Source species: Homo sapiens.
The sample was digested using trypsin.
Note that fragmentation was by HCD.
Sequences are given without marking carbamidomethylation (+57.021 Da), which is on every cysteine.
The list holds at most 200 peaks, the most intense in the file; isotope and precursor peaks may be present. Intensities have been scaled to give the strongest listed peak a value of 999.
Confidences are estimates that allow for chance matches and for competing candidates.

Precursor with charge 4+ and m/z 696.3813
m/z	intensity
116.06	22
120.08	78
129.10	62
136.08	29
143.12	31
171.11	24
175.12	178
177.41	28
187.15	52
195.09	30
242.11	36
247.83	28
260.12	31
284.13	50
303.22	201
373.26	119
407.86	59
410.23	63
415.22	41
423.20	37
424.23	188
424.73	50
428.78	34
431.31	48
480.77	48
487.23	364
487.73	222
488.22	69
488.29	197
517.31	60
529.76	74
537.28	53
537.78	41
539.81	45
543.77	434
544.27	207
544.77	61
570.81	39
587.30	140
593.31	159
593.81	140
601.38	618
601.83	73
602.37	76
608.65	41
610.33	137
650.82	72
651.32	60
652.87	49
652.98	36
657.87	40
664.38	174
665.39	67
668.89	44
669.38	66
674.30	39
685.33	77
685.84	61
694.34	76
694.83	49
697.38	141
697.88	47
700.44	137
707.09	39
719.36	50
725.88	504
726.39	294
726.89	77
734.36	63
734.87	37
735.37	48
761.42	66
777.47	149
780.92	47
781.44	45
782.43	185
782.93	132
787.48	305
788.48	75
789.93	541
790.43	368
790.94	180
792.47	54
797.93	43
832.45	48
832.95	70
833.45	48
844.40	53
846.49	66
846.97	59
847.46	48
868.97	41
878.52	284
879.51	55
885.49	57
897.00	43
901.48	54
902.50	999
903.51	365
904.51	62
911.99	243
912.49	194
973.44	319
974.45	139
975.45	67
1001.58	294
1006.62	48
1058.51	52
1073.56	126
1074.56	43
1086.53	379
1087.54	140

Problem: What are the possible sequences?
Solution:
  KYGTHFLLSATLGGEESLTIFVDKR 0.99

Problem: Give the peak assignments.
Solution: y13++ = 725.88, y13++ isotope = 726.39, y7 = 878.52, y17++ = 911.99, y2 = 303.22, y17++ isotope = 912.49, b7++ = 424.23, y14++ = 782.43, y1 = 175.12, y5 = 664.38, y6 = 777.47, b5 = 587.30, b11++ = 610.33, y14++ isotope = 782.93, imm(F) = 120.08, b11-NH3++ = 601.83, y15++ = 832.95, y5 isotope = 665.39, b6 = 734.36, y4 = 517.31, b7++ isotope = 424.73, b6 isotope = 735.37, y15++ isotope = 833.45, b7 = 847.46, b8++ = 480.77, y9++ = 539.81, b7-H2O++ = 415.22, b12-H2O++ = 657.87, int. SAT-H2O = 242.11, int. SAT = 260.12, imm(Y) = 136.08

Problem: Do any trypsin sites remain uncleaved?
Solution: The peptide has 2, after K1 and K24.

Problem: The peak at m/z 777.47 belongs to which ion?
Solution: The identity of the m/z 777.47 peak is y6: the last 6 residues (IFVDKR), charge 1+.